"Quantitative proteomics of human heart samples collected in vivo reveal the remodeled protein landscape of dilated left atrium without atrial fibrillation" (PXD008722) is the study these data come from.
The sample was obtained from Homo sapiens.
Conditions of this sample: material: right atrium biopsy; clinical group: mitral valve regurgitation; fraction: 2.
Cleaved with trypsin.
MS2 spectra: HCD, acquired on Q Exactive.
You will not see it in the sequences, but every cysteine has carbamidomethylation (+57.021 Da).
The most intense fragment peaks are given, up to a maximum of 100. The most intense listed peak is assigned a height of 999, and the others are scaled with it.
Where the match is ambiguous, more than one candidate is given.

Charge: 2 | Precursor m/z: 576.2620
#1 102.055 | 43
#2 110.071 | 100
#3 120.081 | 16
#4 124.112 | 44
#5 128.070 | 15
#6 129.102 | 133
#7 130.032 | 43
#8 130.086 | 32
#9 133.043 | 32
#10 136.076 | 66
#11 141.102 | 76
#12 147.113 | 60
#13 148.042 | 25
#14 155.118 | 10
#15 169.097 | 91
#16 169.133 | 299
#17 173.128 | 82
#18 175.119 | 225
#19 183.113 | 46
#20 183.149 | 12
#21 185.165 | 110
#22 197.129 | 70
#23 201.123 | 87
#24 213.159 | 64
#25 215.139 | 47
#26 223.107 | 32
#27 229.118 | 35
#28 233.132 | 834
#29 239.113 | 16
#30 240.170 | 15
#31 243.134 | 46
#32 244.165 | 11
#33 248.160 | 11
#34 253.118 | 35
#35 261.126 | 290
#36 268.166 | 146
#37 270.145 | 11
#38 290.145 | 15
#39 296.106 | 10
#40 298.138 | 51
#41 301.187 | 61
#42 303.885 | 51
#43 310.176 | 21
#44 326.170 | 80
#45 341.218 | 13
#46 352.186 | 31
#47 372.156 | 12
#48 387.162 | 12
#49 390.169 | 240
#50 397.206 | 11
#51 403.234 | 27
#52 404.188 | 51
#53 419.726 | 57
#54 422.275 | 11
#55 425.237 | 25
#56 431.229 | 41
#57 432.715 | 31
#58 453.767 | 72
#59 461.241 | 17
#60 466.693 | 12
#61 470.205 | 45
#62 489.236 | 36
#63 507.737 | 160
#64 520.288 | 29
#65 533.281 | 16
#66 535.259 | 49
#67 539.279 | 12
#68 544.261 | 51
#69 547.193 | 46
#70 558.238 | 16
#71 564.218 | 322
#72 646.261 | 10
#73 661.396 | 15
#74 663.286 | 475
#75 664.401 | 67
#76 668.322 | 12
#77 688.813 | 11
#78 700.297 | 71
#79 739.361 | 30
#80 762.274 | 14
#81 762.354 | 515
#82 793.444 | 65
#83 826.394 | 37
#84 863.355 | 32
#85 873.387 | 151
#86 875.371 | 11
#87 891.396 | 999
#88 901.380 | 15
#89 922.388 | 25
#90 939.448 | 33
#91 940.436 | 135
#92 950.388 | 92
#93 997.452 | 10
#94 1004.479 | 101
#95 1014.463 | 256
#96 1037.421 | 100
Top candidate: M(ox)IEVVCNDR
Assignment confidence: secure, 99%
Could also be: none
PTMs: oxidation on M1 | Elemental formula: C45H78N14O17S2 | Calculated monoisotopic mass: 1150.5111 Da | Matched intensity: 58% | Cleavages seen: 8 of 8 | Protein match: Ubiquitin-like protein 5 (UBL5, Q9BZL1) | Measured neutral mass: 1150.509 Da | Stretches of unproven order: none
Annotation:
891.396,y7
233.132,a2
762.354,y6
663.286,y5
564.218,y4
261.126,b2
390.169,b3
175.119,y1
873.387,y7-18
1004.479,y8
201.123,internal EV-28
326.170,b3-64
197.129,b2-64
404.188,y3
544.261,precursor-64^2
215.139,internal IE-28
547.193,y4-17
243.134,internal IE
102.055,imm E
489.236,b4
229.118,internal EV
133.043,imm C(cam)
425.237,b4-64
461.241,a4
290.145,y2
387.162,y3-17
372.156,b3-18
646.261,y5-17